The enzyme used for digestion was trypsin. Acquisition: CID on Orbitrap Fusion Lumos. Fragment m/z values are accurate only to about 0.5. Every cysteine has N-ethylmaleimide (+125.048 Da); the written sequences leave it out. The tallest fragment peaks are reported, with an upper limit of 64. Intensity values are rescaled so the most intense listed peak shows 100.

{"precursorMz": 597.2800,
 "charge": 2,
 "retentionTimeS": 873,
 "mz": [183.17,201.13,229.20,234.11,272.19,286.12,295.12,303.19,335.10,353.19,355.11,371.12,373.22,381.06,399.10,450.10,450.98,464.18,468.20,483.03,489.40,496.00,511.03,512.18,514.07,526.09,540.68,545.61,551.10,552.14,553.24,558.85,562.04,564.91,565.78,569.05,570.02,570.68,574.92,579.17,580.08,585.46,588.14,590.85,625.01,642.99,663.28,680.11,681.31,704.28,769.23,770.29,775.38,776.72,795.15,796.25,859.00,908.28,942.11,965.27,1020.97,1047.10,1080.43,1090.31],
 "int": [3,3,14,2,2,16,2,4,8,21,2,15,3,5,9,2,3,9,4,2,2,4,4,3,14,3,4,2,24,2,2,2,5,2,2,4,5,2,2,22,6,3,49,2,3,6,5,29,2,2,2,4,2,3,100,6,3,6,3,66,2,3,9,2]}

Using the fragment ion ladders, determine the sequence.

A precursor at m/z 597.2800 with charge 2+ means a neutral mass of 1192.545 Da.

y ions read from the C-terminal end; the starting point is water plus a proton (19.018):
y(n) 335.10: +316.08 = a gap (residues unknown)
y(n) 464.18: +129.08 = E
y(n) 551.10: +86.92 = S
y(n) 680.11: +129.01 = E
y(n) 795.15: +115.04 = D
y(n) 908.28: +113.13 = L/I
y(n) 965.27: +56.99 = G
y(n) 1080.43: +115.16 = D
Last y -> MH+ (whole peptide): 113.12 = L/I

The b series goes from the N-terminus, and its starting value is a proton (1.007):
b(n) 286.12: +285.11 = possibly C(+125.05) + G, or E + R, or V + W
b(n) 399.10: +112.98 = L/I
b(n) 514.07: +114.97 = D

Together the steps give LDGLDESE[316.08 Da], with each open stretch written as its mass. Mass does not tell L from I, so L stands for either.

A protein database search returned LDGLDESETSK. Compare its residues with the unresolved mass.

TSK weighs 316.175, for the gap of 316.08.
Whole peptide: calculated 1192.546 Da, measured 1192.545.

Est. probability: 99%
Marked peaks: 795.15: y7+; 965.27: y9+; 588.14: p-H2O++; 680.11: y6+; 551.10: y5+; 286.12: b3+; 371.12: a4+; 514.07: b5+; 464.18: y4+; 1080.43: y10+; 399.10: b4+; 335.10: y3+; 908.28: y8+; 796.25: y7+ M+1; 381.06: b4-H2O+; 540.68: y10++; 201.13: a2+; 552.14: y5+ M+1